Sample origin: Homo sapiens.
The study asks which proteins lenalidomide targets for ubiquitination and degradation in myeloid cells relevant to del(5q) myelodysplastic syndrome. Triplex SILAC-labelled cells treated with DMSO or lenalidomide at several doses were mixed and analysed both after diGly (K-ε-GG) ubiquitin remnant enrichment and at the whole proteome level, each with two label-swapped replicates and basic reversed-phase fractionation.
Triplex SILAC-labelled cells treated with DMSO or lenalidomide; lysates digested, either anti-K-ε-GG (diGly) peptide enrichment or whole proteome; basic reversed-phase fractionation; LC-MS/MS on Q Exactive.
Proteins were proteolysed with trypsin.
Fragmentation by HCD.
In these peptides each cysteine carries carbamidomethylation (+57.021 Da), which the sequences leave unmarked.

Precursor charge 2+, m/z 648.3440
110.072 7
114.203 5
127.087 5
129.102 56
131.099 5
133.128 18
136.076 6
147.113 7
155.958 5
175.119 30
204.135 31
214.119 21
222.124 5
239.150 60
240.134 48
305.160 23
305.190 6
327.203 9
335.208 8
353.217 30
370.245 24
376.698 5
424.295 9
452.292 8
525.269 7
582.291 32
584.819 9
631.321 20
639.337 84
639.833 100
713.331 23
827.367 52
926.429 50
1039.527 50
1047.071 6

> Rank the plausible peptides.
QKLVNMGGYTGK, secure

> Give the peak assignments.
129.102 -> y1-H2O | 136.076 -> imm Y | 147.113 -> y1 | 204.135 -> y2 | 214.119 -> int. VN | 239.150 -> b2-H2O | 240.134 -> b2-NH3 | 327.203 -> int. LVN | 353.217 -> b3-NH3 | 370.245 -> b3 | 452.292 -> b4-NH3 | 525.269 -> y5 | 582.291 -> y6 | 639.337 -> p-H2O 2+ | 639.833 -> p-NH3 2+ | 713.331 -> y7 | 827.367 -> y8 | 1039.527 -> y10